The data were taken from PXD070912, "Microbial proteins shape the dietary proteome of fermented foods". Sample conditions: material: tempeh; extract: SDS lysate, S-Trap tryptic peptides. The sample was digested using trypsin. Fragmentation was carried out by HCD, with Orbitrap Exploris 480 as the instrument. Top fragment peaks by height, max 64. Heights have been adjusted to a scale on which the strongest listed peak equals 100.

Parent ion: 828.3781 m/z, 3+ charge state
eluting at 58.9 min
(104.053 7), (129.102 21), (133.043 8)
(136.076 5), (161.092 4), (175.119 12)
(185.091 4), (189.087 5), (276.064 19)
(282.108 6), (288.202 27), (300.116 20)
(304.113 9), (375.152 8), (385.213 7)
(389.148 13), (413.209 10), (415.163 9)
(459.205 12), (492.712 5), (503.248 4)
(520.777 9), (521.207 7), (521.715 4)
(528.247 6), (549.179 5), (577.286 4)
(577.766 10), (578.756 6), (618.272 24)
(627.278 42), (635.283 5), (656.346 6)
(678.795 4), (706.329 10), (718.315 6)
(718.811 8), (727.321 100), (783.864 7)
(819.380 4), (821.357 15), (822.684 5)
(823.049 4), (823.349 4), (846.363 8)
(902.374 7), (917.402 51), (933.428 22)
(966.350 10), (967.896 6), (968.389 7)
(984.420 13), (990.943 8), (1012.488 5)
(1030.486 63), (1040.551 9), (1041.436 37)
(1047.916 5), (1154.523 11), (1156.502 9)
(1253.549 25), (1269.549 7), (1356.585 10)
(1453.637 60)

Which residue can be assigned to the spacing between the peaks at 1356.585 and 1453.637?
Difference 97.052, in line with proline (P) (residue mass 97.053).

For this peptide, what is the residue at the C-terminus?
Arginine (R).

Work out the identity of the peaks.
175.12 (y1), 577.29 (y4), 706.33 (y5), 821.36 (y6), 984.42 (y7), 492.71 (y7 2+), 1041.44 (y8), 1154.52 (y9), 577.77 (y9 2+), 1269.55 (y10), 635.28 (y10 2+), 1356.59 (y11), 678.80 (y11 2+), 1453.64 (y12), 727.32 (y12 2+), 783.86 (y13 2+), 819.38 (y14 2+), 933.43 (y16 2+), 990.94 (y17 2+), 189.09 (b2), 304.11 (b3), 375.15 (b4), 503.25 (b5), 618.27 (b6), 846.36 (b8), 917.40 (b9), 459.21 (b9 2+), 1030.49 (b10), 718.32 (y12-H2O 2+), 718.81 (y12-NH3 2+), 161.09 (a2), 185.09 (internal-PS), 415.16 (internal-DPMA), 104.05 (imm M), 133.04 (imm C(cam)), 136.08 (imm Y)

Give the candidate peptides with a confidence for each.
TSDAKDPMAIPSDLGYDENC[Carbamidomethyl]KR
Confidence in the match: high, 99%
Competing matches: nothing close

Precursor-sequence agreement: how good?
Theory gives m/z 828.3774; the error is then +0.8 ppm.

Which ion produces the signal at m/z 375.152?
Ion: b4. m/z: 375.152. Corresponds to the first 4 residues (TSDA), charge 1+.

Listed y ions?
y1, y4, y5, y6, y7, y8, y9, y10, y11, y12, y13, y14, y16 and y17.